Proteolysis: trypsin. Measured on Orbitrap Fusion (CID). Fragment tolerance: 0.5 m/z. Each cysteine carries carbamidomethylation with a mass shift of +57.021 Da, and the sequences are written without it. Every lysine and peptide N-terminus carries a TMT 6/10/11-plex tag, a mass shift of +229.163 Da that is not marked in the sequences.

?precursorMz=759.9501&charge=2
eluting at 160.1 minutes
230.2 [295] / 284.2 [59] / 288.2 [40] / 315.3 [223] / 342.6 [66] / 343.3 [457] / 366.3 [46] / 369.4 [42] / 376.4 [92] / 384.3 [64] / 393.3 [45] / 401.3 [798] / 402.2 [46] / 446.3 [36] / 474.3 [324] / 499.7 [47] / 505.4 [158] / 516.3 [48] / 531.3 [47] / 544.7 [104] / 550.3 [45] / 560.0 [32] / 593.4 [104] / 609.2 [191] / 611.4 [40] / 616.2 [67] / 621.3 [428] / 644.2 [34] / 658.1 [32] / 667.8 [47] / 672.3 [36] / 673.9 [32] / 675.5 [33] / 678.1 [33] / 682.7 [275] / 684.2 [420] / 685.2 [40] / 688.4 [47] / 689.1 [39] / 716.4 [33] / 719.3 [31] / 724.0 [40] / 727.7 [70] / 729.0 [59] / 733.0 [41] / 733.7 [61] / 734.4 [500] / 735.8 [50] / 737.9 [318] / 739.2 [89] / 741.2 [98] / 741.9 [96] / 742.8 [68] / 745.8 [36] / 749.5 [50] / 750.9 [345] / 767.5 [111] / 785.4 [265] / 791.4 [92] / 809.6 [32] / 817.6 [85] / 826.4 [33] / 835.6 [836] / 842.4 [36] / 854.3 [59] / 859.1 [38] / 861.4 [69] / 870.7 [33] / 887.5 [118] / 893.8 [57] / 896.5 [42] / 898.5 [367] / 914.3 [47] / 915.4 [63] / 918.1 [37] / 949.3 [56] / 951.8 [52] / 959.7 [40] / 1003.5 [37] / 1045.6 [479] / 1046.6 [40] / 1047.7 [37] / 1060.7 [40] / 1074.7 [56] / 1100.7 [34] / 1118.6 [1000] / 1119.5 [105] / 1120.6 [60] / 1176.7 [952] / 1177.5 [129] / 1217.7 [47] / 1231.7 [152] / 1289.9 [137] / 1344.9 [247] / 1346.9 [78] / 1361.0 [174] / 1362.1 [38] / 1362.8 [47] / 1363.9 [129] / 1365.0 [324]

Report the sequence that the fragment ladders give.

Since the precursor at m/z 759.9501 has charge 2+, its neutral mass is 1517.886 Da.

With water plus a proton (19.018) as the starting point, the y ladder from the C-terminus reads:
y2 288.2: +269.2 = maybe L/I + R; order not shown
y3 401.3: +113.1 = L/I
y4 516.3: +115.0 = D
y6 684.2: +167.9 = maybe A + P; order not shown
y7 785.4: +101.2 = T
y8 898.5: +113.1 = L/I
y9 1045.6: +147.1 = F
y10 1176.7: +131.1 = M
MH+ - last y ion: 342.2 = L/I with the terminal +229.16

The b ions, taken from the N-terminus, build up from a proton (1.007):
b1 343.3: +342.3 = L/I with the terminal +229.16
b2 474.3: +131.0 = M
b3 621.3: +147.0 = F
b4 734.4: +113.1 = L/I
b5 835.6: +101.2 = T
b7 1003.5: +167.9 = maybe A + P; order not shown
b8 1118.6: +115.1 = D
b9 1231.7: +113.1 = L/I
b10 1344.9: +113.2 = L/I
The whole peptide (MH+ - H2O) lies 156.0 above the last b ion, matching R

From these steps alone: LMFLT<167.9>DLLR. Mass does not tell L from I, so L stands for either.

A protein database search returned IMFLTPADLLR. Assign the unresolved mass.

The gap of 167.9 is PA, calculated 168.090.
Its calculated mass is 1517.884 Da, and the precursor gives 1517.886.

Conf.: 0.99
Peak identities:
| m/z | ion |
|---|---|
| 288.2 | y2 |
| 315.3 | a1 |
| 343.3 | b1 |
| 393.3 | y7^2 |
| 401.3 | y3 |
| 402.2 | y3 isotope |
| 446.3 | a2 |
| 474.3 | b2 |
| 516.3 | y4 |
| 593.4 | a3 |
| 621.3 | b3 |
| 684.2 | y6 |
| 685.2 | y6 isotope |
| 716.4 | b4-H2O |
| 734.4 | b4 |
| 750.9 | parent-H2O^2 |
| 767.5 | y7-H2O |
| 785.4 | y7 |
| 817.6 | b5-H2O |
| 835.6 | b5 |
| 898.5 | y8 |
| 1003.5 | b7 |
| 1045.6 | y9 |
| 1046.6 | y9 isotope |
| 1118.6 | b8 |
| 1119.5 | b8 isotope |
| 1176.7 | y10 |
| 1231.7 | b9 |
| 1344.9 | b10 |